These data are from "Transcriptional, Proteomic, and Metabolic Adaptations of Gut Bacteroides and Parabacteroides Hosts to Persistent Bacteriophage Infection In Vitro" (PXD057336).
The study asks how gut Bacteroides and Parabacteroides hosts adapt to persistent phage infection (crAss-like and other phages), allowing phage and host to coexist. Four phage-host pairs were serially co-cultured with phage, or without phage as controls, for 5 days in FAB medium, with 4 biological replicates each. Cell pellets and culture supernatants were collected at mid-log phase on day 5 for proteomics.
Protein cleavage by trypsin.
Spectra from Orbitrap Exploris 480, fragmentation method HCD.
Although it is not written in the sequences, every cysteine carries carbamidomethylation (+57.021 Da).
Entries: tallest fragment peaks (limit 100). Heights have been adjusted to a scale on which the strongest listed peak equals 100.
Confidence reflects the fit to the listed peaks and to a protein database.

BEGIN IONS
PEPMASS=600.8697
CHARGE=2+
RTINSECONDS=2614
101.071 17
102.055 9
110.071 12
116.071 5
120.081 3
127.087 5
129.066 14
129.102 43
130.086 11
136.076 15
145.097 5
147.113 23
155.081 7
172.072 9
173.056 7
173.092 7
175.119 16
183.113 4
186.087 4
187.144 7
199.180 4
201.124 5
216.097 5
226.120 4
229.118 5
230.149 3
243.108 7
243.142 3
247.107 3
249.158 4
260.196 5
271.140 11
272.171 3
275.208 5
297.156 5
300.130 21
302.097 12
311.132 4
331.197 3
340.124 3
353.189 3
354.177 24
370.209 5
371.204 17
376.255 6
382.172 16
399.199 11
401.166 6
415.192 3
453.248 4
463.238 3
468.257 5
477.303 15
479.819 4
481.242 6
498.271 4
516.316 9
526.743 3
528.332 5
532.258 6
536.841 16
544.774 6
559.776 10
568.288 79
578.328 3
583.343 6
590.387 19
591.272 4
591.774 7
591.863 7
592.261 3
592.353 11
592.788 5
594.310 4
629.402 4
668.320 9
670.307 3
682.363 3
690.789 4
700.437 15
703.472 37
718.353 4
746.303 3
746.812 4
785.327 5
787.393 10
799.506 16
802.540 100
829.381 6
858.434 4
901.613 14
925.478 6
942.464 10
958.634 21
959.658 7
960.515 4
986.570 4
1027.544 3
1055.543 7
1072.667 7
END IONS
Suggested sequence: GANGVVIITTKK
Estimated confidence: 95%
Other candidates: none in contention
Molecular formula: C53H97N15O16; Precursor mass error: +0.9 ppm; Share of listed intensity explained: 50%; Observed mass: 1199.725 Da; Order not shown by the fragments: G1-A2
Peak annotations: a2+ at 101.071, b2+ at 129.066, y1-H2O+ at 129.102, y1-NH3+ at 130.086, y1+ at 147.113, internal-NG at 172.072, internal-AN at 186.087, internal-TK at 230.149, b3+ at 243.108, internal-NGV at 271.140, y2+ at 275.208, b4+ at 300.130, internal-TTK at 331.197, internal-NGVV at 370.209, a5+ at 371.204, y3+ at 376.255, b5-NH3+ at 382.172, b5+ at 399.199, y4+ at 477.303, y9++ at 479.819, b6-NH3+ at 481.242, b6+ at 498.271, y10-NH3++ at 528.332, y10++ at 536.841, y5+ at 590.387, parent-H2O++ at 591.863, parent-NH3++ at 592.353, y6+ at 703.472, y7+ at 802.540, y8+ at 901.613, y9+ at 958.634, y10+ at 1072.667